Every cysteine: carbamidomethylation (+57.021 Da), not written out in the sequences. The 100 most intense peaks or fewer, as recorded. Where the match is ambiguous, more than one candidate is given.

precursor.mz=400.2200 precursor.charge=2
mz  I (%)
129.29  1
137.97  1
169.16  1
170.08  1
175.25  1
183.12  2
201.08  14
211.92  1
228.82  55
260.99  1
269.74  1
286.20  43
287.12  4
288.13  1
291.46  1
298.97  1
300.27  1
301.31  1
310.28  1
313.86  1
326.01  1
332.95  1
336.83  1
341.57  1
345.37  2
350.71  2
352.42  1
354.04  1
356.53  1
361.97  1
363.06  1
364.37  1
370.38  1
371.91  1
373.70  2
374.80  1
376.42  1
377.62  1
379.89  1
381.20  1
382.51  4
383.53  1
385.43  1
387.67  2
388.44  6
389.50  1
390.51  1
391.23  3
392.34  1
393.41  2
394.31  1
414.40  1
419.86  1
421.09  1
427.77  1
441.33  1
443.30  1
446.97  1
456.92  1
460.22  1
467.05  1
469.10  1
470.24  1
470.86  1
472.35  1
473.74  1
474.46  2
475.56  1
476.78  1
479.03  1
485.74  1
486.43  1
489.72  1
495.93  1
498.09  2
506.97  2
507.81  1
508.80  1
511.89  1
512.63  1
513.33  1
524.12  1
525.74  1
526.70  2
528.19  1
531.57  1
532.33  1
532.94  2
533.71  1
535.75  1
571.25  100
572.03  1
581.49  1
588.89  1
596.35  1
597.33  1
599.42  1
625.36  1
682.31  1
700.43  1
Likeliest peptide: VEPEGLR [firm]
Modifications: none; Chemical formula: C34H58N10O12; Precursor mass error: +2.3 ppm; Intensity explained: 55%; Cleavages seen: 2 of 6; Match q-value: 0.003; From protein: Fumarate hydratase class I (Amuc_2144, B2UPS4); Protein positions: 42-48; Taxon: Akkermansia muciniphila; Order not fixed by the main ion series: P3-R7
Explained peaks:
y5	571.25
y5²⁺	286.20
a2	201.08
prec-H2O²⁺	391.23
y6²⁺	350.71

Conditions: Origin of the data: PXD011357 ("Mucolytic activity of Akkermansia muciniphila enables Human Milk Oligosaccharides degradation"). Sample origin: Akkermansia muciniphila ATCC BAA-835. Sample conditions: strain: Muc T (ATCC BAA-835); material: cells; genotype: wild type; medium: basal medium with 0.5% purified mucin; time: 15 h. The digesting enzyme was trypsin. Precursors were fragmented using CID; instrument: LTQ Orbitrap. Expect fragment mass errors of up to 0.5 m/z.